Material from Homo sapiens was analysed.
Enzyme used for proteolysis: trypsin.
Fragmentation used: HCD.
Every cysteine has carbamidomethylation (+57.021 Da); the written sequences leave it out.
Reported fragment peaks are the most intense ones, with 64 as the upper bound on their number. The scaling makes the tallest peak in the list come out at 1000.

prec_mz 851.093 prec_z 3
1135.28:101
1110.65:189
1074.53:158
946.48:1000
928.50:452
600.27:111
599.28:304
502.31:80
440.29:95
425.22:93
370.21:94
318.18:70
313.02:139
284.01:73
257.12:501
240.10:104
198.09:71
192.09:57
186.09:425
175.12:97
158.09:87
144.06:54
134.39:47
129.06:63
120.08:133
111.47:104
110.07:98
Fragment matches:
ion	m/z
y(1)	175.12
y(3)	425.22
y(5)	599.28
y(8)	946.48
y(9)	1074.53
b(2)	186.09
b(3)	257.12
b(4)	370.21
b(3)-NH3	240.10
a(2)	158.09
immonium H	110.07
immonium F	120.08
Peptide: NAALFALGQFSENLQPHISSYSR selected as M+1 [70%] / NAALFALGQFSEN[Deamidated]LQPHISSYSR [10%] / NAALFALGQ[Deamidated]FSENLQPHISSYSR [10%]
Protein: Importin-4 (IPO4, Q8TEX9)
Position in protein: 412-434
Protein's organism: Homo sapiens